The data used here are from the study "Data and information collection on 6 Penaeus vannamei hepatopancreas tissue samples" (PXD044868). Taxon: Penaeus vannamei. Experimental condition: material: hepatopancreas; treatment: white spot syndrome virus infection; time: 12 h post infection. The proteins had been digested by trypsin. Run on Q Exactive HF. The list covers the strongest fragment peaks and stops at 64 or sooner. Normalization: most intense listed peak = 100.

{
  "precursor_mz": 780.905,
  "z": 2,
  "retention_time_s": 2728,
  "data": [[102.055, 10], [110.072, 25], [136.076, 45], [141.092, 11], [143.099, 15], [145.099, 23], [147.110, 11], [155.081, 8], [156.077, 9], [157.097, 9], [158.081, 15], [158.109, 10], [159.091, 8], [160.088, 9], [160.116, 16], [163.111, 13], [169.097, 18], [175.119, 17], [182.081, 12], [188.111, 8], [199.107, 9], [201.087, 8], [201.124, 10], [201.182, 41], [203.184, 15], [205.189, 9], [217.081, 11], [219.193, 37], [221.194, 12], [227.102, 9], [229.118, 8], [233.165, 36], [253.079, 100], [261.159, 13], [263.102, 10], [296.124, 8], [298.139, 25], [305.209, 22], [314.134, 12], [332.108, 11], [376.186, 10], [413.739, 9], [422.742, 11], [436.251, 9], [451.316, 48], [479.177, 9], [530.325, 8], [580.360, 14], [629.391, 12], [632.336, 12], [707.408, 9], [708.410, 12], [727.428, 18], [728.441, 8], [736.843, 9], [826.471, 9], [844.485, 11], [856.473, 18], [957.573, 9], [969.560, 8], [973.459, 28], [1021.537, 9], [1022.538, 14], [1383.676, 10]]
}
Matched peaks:
451.32,y1
580.36,y2
727.43,y3
856.47,y4
969.56,y5
261.16,b2
376.19,b3
233.17,a2
102.06,immonium E
Best hit: LFDTDIEFEK(+304.21)
Conf.: confident, 99%
Intensity explained: 17%
From protein: Putative transducin beta-like protein 2 (C7M84_024951, A0A3R7MNN4)
Protein positions: 309-318